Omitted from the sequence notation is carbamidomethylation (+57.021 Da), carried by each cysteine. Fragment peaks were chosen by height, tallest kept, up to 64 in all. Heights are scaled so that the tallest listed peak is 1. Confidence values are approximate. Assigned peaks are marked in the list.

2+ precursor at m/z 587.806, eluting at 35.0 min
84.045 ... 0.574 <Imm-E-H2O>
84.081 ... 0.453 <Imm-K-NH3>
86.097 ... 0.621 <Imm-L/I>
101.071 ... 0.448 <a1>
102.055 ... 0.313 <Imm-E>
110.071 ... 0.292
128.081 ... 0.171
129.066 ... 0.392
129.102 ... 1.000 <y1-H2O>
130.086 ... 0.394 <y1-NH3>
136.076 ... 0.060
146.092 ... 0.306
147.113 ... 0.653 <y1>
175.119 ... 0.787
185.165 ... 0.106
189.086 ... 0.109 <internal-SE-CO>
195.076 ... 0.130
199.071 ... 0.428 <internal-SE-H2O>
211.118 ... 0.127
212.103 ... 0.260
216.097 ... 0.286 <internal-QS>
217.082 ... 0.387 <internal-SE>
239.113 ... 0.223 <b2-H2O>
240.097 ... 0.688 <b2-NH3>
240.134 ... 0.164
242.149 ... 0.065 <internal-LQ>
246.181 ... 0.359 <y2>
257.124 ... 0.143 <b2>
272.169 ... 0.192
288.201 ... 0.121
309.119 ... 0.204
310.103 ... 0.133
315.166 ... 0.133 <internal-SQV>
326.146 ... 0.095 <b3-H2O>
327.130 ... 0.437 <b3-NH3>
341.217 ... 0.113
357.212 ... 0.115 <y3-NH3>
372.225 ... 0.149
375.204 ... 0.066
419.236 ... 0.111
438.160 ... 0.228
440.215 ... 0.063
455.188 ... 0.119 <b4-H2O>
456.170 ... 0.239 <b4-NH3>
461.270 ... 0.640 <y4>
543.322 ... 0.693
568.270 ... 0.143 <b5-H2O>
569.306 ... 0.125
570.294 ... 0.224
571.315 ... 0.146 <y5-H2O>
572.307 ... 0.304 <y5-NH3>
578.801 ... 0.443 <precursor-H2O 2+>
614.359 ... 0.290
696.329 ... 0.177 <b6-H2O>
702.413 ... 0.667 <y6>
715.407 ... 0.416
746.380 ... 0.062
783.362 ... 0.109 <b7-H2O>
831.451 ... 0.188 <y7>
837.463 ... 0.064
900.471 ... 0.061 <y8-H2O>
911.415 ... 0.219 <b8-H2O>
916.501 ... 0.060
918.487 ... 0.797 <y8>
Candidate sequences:
1) QQSELQSQVK, 99%
Chemical formula: C48H83N15O19
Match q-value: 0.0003
From protein: LIM zinc-binding domain-containing Nebulette (Nebl, Q9DC07)
Position in protein: 76-85
Protein's organism: Mus musculus
Order not fixed by the main ion series: L5-Q6, S7-Q8

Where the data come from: The sample was taken from Mus musculus. Sample conditions: material: whole brain lysate immunoprecipitate; treatment: anti-Gαo IP, GTPγS; dose: 100 µM nucleotide; extract: gel plug in-gel tryptic digest. Digestion protease: trypsin. Measured on Q Exactive Plus.